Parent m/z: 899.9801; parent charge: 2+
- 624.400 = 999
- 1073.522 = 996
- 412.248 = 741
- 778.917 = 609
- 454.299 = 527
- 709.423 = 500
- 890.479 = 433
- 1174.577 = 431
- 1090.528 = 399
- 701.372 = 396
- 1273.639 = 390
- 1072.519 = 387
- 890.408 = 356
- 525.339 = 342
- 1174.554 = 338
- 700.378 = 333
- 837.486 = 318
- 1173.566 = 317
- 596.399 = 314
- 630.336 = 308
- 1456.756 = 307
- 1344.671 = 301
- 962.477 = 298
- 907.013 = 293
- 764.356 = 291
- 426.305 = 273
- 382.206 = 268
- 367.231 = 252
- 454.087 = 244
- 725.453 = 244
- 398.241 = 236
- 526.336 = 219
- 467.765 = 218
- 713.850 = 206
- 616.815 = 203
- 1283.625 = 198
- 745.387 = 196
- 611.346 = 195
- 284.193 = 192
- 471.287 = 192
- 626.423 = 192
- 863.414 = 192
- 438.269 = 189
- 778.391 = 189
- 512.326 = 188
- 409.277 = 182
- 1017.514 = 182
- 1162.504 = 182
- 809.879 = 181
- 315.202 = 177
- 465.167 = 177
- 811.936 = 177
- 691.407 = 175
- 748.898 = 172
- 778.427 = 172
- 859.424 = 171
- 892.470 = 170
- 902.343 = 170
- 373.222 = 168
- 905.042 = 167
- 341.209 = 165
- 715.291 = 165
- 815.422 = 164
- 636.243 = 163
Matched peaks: 764.356 y7, 863.414 y8 +V, 962.477 y9 +V, 1090.528 y11 +GA, 700.378 y14^2+ +PLV, 1456.756 y15 +G, 778.427 y16^2+ +V, 709.423 b8, 837.486 b10 +GA, 1072.519 y11-H2O, 1073.522 y11-NH3, 382.206 b5-H2O, 691.407 b8-H2O, 367.231 int VGPL, 398.241 int AVVQ, 438.269 int PLVGA
ID: TAAVGPLVGAVVQGTDSTR (prob. 0.90)
Mods: none; Explained intensity: 29%; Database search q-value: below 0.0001
Likely also present: LGAIVAVTGDGVNDSPALK (2+, m/z 898.98): 454.299 b5, 525.339 b6, 725.453 b8, 1173.566 y12

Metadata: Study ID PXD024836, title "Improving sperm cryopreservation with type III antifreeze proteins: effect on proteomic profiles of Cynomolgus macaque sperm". The sample: organism: Macaca fascicularis; material: sperm. Cleavage enzyme: trypsin. Spectra from timsTOF Pro.